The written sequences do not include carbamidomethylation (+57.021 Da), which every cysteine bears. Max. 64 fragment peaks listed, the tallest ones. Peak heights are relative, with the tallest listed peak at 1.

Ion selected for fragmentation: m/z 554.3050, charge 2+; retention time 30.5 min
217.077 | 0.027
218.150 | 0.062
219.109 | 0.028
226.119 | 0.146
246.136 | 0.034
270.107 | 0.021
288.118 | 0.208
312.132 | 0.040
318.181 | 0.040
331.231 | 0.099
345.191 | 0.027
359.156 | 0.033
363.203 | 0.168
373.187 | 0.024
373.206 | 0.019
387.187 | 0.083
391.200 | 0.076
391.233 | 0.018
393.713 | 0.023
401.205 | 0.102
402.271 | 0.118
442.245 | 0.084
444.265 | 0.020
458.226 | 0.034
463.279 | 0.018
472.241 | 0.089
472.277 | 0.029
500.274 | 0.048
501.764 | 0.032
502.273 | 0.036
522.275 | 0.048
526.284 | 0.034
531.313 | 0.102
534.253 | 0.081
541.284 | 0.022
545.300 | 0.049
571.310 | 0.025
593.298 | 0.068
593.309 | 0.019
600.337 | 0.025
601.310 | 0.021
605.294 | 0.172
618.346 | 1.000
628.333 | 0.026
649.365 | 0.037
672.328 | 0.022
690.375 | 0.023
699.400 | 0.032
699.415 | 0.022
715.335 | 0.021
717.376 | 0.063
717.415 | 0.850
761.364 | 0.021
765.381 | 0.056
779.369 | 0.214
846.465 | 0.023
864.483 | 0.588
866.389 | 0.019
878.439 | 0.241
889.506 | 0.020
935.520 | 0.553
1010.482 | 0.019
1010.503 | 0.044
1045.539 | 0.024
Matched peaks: 218.150 y2 +AK, 331.231 y3 +I, 402.271 y4 +A, 531.313 y5 +E, 618.346 y6 +S, 717.415 y7 +V, 864.483 y8 +F, 935.520 y9 +A, 391.200 b4, 600.337 y6-H2O, 699.400 y7-H2O, 846.465 y8-H2O, 226.119 b3-H2O, 373.187 b4-H2O, 363.203 a4, 545.300 parent-H2O++, 270.107 int. SEA-H2O, 288.118 int. SEA, 318.181 int. AFV, 387.187 int. VSEA, 401.205 int. SEAI
Putative peptide: ATAFVSEAIAK
Match probability: 99%
Precursor mass error: -1.6 ppm
From protein: Protein QmcA (CCNA_03485, A0A0H3CDE5)
Position in protein: 236-246
Taxon: Caulobacter vibrioides

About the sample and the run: The sample was obtained from Caulobacter vibrioides NA1000. Conditions of this sample: strain: NA1000; material: whole cells. Digested with trypsin. MS instrument: timsTOF Pro.